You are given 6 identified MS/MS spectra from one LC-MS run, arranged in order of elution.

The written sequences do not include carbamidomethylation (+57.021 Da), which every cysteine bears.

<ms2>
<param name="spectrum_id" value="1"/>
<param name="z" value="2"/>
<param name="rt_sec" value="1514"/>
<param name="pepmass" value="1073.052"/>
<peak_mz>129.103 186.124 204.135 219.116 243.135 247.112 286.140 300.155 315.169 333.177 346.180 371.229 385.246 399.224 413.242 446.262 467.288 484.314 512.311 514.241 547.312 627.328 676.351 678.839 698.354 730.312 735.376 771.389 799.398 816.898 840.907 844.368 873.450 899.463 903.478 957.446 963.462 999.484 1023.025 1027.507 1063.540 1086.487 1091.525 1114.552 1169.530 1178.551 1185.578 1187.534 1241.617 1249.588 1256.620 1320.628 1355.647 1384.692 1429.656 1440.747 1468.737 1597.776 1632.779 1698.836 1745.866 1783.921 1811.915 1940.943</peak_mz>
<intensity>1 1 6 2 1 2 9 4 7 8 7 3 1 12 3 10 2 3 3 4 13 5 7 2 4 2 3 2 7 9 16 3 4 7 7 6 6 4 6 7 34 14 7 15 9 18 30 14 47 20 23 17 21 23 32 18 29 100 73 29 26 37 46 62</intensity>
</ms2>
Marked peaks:
a2: 129.103
y2-H2O: 186.124
y2: 204.135
EL internal: 243.135
b3: 286.140
GEL internal: 300.155
y3-H2O: 315.169
y3: 333.177
a4: 371.229
b4: 399.224
GELI internal: 413.242
y4: 446.262
a5: 484.314
b5: 512.311
y5: 547.312
y6: 676.351
b15++: 799.398
y15++: 816.898
b16-H2O++: 840.907
y16++: 873.450
y8: 903.478
b19++: 999.484
y19++: 1023.025
parent-H2O++: 1063.540
b12: 1241.617
b13: 1355.647
a14: 1440.747
b14: 1468.737
b15: 1597.776
y15: 1632.779
b16: 1698.836
y16: 1745.866
a17: 1783.921
b17: 1811.915
b18: 1940.943
Best match: VGELIGGSQREDNLETLEGK picked at isotope +1
How sure: very strong, 99%
Modifications: none | Intensity explained: 70% | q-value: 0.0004 | Order not fixed by the main ion series: G2-E3, G6-D12

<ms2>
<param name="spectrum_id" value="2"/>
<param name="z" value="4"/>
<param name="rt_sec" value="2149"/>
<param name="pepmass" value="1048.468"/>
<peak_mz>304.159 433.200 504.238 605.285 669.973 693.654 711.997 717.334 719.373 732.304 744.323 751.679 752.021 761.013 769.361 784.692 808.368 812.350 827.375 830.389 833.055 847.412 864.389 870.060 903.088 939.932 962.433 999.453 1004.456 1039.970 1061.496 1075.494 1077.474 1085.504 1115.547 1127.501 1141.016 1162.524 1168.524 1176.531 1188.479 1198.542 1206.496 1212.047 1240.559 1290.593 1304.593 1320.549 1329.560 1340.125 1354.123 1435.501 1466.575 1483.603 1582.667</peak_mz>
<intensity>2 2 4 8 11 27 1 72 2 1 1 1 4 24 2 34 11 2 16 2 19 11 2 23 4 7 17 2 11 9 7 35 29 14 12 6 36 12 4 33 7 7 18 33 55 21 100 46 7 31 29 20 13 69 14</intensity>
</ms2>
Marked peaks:
y2: 304.159
y3: 433.200
y4: 504.238
y5: 605.285
b16+++: 669.973
b17+++: 693.654
b18+++: 717.334
b19+++: 761.013
b20+++: 784.692
b21+++: 808.368
b22+++: 827.375
y7-NH3: 830.389
y7: 847.412
b23+++: 870.060
b24+++: 903.088
b15++: 939.932
y8: 962.433
b16++: 1004.456
b17++: 1039.970
b18++: 1075.494
y9: 1077.474
b9: 1085.504
b19++: 1141.016
b20++: 1176.531
y10-H2O: 1188.479
y10: 1206.496
b21++: 1212.047
b22++: 1240.559
b23++: 1304.593
y11: 1320.549
b24++: 1354.123
y12-NH3: 1466.575
y12: 1483.603
y13: 1582.667
Best match: LAELEREEDELEREHEAAMAAGQVYNEDDELTAEER picked at isotope +1
How sure: very strong, 98%
Modifications: none | Intensity explained: 83% | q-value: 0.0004 | Order not fixed by the main ion series: L1-D9, E10-H15, E30-L31, E35-R36

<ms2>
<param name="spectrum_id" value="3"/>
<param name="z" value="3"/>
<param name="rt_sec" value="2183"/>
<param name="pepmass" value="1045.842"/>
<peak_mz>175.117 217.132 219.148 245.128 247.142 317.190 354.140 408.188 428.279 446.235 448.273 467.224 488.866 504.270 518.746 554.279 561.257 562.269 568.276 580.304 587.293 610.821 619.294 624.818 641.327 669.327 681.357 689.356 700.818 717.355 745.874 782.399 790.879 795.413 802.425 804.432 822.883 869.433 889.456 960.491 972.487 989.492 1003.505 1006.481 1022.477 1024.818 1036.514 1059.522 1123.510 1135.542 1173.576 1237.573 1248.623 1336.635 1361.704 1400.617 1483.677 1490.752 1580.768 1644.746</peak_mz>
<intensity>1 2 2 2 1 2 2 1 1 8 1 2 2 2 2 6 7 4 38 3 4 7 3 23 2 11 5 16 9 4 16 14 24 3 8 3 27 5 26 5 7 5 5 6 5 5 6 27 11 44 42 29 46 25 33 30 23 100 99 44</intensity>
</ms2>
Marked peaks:
y1: 175.117
PF-CO internal: 217.132
a2: 219.148
PF internal: 245.128
b2: 247.142
y3: 317.190
SHE internal: 354.140
PFY internal: 408.188
y4: 446.235
LSHE internal: 467.224
y9++: 518.746
y5: 561.257
y10++: 562.269
b10++: 568.276
y11-CH4SO++: 587.293
y11++: 619.294
b11++: 624.818
b6: 669.327
b12++: 681.357
y6: 689.356
y12++: 700.818
b13++: 745.874
y14-CH4SO++: 790.879
y7: 802.425
y14++: 822.883
b8: 869.433
y8: 889.456
b17++: 1006.481
y9: 1036.514
b10: 1135.542
y11-CH4SO: 1173.576
y11: 1237.573
b11: 1248.623
b23-NH3++: 1336.635
b12: 1361.704
y12: 1400.617
b13: 1490.752
y14: 1644.746
Best match: VFEGVHLSHEIIEPFYNSM[+15.9949]SIKDEAAR picked at isotope +1
How sure: very strong, 99%
Modifications: oxidation on M19 | Intensity explained: 73% | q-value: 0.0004 | Order not fixed by the main ion series: V1-F2, E3-H6, L7-S8, H9-E10, P14-F15

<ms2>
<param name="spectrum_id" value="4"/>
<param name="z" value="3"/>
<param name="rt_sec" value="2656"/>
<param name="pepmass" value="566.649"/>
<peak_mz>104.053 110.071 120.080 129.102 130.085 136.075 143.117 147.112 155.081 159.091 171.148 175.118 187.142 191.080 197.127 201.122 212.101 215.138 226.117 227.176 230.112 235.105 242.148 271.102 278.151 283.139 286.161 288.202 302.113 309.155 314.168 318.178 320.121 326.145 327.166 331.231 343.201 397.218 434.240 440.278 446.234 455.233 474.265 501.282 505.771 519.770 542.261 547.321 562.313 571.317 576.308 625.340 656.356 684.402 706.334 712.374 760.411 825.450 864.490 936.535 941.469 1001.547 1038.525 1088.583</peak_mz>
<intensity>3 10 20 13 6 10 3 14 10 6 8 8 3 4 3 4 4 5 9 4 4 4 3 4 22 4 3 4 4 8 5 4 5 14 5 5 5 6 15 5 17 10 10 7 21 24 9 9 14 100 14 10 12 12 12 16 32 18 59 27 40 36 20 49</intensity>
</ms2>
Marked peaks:
immonium M: 104.053
immonium H: 110.071
immonium F: 120.080
y1-H2O: 129.102
y1-NH3: 130.085
y1: 147.112
b2: 155.081
TL-CO internal: 187.142
TL-H2O internal: 197.127
LS internal: 201.122
GAT-H2O internal: 212.101
TL internal: 215.138
b3: 226.117
LL internal: 227.176
GAT internal: 230.112
y2: 278.151
b4-H2O: 309.155
GFL internal: 318.178
b4: 327.166
y4: 434.240
b10++: 446.234
HGFL internal: 455.233
y9++: 501.282
b11++: 519.770
y5: 547.321
b12++: 576.308
y8: 864.490
y9: 1001.547
b11: 1038.525
y10: 1088.583
Best match: PGATLGLSHGFLLGVMK
How sure: very strong, 99%
Modifications: none | Intensity explained: 48% | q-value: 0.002 | Order not fixed by the main ion series: P1-G2, L5-L7, G14-V15

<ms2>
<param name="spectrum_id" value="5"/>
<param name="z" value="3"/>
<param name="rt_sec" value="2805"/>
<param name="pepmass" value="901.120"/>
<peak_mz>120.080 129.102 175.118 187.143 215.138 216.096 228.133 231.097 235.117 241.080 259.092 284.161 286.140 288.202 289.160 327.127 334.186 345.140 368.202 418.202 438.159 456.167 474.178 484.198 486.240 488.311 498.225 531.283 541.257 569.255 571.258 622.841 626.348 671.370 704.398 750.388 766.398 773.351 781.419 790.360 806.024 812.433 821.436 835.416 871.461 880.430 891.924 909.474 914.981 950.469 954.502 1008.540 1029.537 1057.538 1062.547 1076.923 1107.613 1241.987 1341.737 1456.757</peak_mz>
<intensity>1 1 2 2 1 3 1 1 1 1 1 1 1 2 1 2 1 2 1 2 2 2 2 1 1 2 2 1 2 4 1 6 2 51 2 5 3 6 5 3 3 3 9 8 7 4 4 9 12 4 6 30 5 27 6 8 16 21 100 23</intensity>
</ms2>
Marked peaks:
y1: 175.118
TL-CO internal: 187.143
TL internal: 215.138
SQ internal: 216.096
VQ internal: 228.133
a2: 231.097
PH internal: 235.117
b2-H2O: 241.080
b2: 259.092
LGD internal: 286.140
y2: 289.160
PHV internal: 334.186
y3: 418.202
b4-H2O: 456.167
b4: 474.178
y4: 531.283
b5-H2O: 569.255
y10++: 622.841
y5-H2O: 626.348
y11++: 671.370
y6: 781.419
y14-NH3++: 812.433
y15++: 871.461
y7: 909.474
y16++: 914.981
y8: 1008.540
y19++: 1057.538
y9: 1107.613
y11: 1341.737
y12: 1456.757
Best match: EESQLGDISTLADPHVVQHLIENR picked at isotope +1
How sure: very strong, 99%
Modifications: none | Intensity explained: 73% | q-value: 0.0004 | Order not fixed by the main ion series: S3-Q4, G6-I8, T10-A12, H19-L20

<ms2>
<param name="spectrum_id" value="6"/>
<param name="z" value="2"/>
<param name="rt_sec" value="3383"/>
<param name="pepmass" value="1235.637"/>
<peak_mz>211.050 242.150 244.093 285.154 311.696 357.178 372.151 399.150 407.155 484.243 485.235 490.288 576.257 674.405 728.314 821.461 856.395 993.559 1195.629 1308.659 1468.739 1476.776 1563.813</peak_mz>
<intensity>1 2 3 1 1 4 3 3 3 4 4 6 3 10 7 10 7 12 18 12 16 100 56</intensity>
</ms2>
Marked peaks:
b2: 242.150
QD internal: 244.093
b3: 357.178
QDQ internal: 372.151
DQY internal: 407.155
PALSD internal: 484.243
b4: 485.235
y4: 490.288
y6: 674.405
y7: 821.461
y9: 993.559
y11: 1195.629
y14: 1476.776
y15: 1563.813
Best match: LQDQYGSISPALSDATFAITELK picked at isotope +2
How sure: strong, 90%
Modifications: none | Intensity explained: 82% | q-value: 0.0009 | Order not fixed by the main ion series: L1-Q2, Y5-I8, P10-L12, S13-D14, A15-T16, A18-I19, T20-K23

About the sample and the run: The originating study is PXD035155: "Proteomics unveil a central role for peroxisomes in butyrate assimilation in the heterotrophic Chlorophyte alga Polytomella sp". The sample comes from Polytomella sp. SAG 198.80. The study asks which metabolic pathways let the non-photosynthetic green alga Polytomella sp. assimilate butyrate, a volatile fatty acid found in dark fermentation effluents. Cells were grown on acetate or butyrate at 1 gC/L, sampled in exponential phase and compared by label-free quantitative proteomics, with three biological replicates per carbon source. Protease: trypsin. Tandem mass spectra were obtained on Q Exactive HF.